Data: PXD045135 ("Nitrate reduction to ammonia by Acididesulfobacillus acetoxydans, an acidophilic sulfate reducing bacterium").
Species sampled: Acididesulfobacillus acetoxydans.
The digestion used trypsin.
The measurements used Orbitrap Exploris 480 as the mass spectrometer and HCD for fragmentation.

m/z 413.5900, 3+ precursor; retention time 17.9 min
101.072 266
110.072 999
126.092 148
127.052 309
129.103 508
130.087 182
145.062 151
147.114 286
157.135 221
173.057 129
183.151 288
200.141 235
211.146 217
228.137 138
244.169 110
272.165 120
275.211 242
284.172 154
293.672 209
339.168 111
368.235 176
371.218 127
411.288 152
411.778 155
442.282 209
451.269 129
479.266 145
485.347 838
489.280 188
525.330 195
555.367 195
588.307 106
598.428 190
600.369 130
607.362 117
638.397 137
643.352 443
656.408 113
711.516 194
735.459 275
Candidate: GDQVQLLPIKK
Conf.: 0.99
Close rivals: none found
Modified residues: none; Monoisotopic mass: 1237.7394 Da; Explained intensity: 34%; Bonds covered: 6 of 10; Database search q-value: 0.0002; Protein: Sporulation protein YtfJ (Spore_YtfJ) (DEACI_1997, A0A8S0WY78); Taxon: Acididesulfobacillus acetoxydans; Precursor neutral mass: 1237.748 Da; Order not fixed by the main ion series: G1-D2, Q3-Q5, P8-I9
Fragment matches: 101.07 = immonium Q; 129.10 = y(1)-H2O+; 130.09 = y(1)-NH3+; 145.06 = a(2)+; 147.11 = y(1)+; 173.06 = b(2)+; 275.21 = y(2)+; 411.78 = y(7)-NH3++; 485.35 = y(4)+; 598.43 = y(5)+; 711.52 = y(6)+